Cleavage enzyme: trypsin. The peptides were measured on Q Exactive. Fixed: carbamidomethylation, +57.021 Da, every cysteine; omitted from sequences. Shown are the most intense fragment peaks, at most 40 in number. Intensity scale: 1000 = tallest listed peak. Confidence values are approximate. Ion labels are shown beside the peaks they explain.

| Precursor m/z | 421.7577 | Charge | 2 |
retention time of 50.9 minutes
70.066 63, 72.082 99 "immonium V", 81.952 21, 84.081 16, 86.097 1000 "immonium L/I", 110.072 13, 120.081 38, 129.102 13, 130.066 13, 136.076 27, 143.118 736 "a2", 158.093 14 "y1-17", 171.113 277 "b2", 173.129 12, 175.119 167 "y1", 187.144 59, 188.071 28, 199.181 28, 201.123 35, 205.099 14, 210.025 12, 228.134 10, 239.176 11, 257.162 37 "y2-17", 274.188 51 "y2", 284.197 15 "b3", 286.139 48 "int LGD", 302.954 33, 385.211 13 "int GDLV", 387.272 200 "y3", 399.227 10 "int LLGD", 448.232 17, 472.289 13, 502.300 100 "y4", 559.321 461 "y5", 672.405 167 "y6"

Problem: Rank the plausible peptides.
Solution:
- GLLGDLVR: 99%

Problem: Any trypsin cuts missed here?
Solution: There are none.

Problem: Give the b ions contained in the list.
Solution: b2 and b3.

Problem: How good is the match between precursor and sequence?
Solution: The calculated m/z is 421.7584, so the error is -1.5 ppm.